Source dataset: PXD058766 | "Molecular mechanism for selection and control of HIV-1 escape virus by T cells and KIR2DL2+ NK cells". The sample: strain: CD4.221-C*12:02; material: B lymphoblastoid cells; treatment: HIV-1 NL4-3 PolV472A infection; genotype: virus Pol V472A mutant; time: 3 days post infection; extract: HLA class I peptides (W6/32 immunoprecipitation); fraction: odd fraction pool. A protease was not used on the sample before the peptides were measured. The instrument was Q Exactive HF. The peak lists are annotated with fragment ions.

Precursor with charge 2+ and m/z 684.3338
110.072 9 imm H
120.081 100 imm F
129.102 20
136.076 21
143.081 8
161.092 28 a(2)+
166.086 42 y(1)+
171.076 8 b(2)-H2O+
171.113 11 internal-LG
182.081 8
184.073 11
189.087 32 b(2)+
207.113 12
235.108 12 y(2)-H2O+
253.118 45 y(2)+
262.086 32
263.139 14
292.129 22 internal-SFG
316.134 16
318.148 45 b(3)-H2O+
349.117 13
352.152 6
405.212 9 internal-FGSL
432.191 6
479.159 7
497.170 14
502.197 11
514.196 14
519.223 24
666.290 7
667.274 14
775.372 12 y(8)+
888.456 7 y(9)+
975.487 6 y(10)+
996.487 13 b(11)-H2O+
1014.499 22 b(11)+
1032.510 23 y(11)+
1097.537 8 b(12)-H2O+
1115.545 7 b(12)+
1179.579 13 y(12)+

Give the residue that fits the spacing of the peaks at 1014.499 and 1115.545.
The residue mass of threonine (T) is 101.048, which matches the gap of 101.046.

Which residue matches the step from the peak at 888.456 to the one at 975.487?
Observed 87.031, residue mass 87.032, matched to serine (S).

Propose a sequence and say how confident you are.
- TSFGSLGHGGLTSF [99%]

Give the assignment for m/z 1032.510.
The ion at m/z 1032.510 is y(11)+, corresponding to the last 11 residues (GSLGHGGLTSF), charge 1+.

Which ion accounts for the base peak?
m/z 120.081 is due to imm F, that is, the immonium ion of phenylalanine.